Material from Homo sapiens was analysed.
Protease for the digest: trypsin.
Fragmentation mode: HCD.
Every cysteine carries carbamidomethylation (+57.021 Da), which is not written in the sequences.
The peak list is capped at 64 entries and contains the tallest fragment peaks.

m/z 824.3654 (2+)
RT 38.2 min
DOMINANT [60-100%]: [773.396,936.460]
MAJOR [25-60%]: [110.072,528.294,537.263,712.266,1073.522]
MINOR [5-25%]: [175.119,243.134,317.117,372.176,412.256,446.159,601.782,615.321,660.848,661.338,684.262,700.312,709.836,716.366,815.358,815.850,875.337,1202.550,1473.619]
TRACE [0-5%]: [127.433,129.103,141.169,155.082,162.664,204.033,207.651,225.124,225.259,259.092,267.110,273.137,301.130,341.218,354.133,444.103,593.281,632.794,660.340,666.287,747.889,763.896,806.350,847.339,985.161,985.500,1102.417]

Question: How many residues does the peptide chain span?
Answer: 14 residues long.

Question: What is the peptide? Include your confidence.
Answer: [Carbamyl]-CLEEHYGTSPGQAR, 99%

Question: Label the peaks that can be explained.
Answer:
175.119  y1
528.294  y5
615.321  y6
716.366  y7
773.396  y8
936.460  y9
1073.522  y10
537.263  y10^2
1202.550  y11
601.782  y11^2
712.266  b5
875.337  b6
1473.619  b13
1102.417  b9-H2O
847.339  a6
815.358  prec-H2O^2
815.850  prec-NH3^2
155.082  int(PG)
225.124  int(LE-H2O)
243.134  int(LE)
259.092  int(EE)
267.110  int(EH)
273.137  int(HY-CO)
301.130  int(HY)
372.176  int(LEE)
110.072  immonium H